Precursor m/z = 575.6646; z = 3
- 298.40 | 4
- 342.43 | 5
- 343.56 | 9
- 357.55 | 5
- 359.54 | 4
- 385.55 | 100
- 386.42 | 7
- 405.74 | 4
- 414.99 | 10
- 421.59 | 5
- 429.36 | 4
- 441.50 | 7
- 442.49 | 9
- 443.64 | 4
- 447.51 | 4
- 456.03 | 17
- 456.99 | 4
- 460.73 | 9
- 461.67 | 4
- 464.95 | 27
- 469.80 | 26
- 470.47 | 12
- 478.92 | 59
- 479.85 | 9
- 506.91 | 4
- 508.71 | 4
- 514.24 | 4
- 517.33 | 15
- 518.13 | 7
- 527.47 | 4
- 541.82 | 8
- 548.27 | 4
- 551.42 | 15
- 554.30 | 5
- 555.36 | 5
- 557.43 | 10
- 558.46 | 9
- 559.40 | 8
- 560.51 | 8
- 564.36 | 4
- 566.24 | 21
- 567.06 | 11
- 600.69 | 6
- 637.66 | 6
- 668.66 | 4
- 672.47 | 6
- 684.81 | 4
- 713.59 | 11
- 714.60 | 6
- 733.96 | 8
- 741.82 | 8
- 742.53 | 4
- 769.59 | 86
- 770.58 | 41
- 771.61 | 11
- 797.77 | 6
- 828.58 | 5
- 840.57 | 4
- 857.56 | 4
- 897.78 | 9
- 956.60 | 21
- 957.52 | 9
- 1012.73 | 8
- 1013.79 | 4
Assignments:
672.47	y5
769.59	y6
385.55	y6 2+
840.57	y7
897.78	y8
1012.73	y9
506.91	y9 2+
713.59	b5
828.58	b6
414.99	b6 2+
956.60	b8
478.92	b8 2+
527.47	b9 2+
469.80	b8-H2O 2+
714.60	b5 13C
770.58	y6 13C
957.52	b8 13C
1013.79	y9 13C
Peptide matches:
- (cam)-WKELVDGAPLWLLK: possible
- WKE(cam)LVDGAPLWLLK: unlikely
These differ only in where the modification sits.

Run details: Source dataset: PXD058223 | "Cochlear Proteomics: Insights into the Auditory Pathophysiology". Sample source (organism): Mus musculus. Recorded for this sample: strain: BALB/c; material: cochlea. Cleavage enzyme: trypsin. Tandem mass spectra were obtained on LTQ Orbitrap Velos by means of CID fragmentation. MS2 resolution: low (0.5 m/z tolerance).